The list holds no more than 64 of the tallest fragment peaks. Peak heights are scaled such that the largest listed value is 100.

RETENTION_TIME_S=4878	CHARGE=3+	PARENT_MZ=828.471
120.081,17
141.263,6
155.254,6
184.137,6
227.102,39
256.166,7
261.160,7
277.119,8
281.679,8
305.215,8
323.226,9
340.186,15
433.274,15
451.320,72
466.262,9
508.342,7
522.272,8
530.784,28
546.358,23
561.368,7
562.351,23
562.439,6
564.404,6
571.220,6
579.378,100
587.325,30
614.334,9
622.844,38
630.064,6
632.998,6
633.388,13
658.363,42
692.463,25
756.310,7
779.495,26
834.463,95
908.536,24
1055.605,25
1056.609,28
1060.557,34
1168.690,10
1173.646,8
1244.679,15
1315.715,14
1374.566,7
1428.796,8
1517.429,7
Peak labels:
y1	451.32
y2	579.38
y3	692.46
y4	779.50
y5	908.54
y6	1055.61
y7	1168.69
b1	433.27
b2	546.36
b3	633.39
b5	834.46
b7	1060.56
b8	1173.65
b9	1244.68
b10	1315.72
b11	1428.80
y2-H2O	561.37
y2-NH3	562.35
y2-NH3²⁺	281.68
internal PE	227.10
internal LAA	256.17
internal IF	261.16
internal FE	277.12
internal PEL	340.19
Imm-F	120.08
whole tag	305.22
y6 M+1	1056.61
Sequences that fit:
- (tmtpro)-QISSNPELAAIFESIQK(tmtpro), 99%
Theoretical neutral mass: 2482.3928 Da | Backbone bonds with an ion: 14 of 16 | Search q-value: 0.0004 | From protein: Cullin-associated NEDD8-dissociated protein 1 (Cand1, Q6ZQ38) | Position in protein: 1201-1217 | Organism: Mus musculus

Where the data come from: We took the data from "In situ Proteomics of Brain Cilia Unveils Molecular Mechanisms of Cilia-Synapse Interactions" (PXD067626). The sample under study is from Mus musculus. Sample conditions: extract: streptavidin-enriched biotinylated proteins; fraction: fraction 8. Proteolysis: trypsin. Ion dissociation was performed by HCD.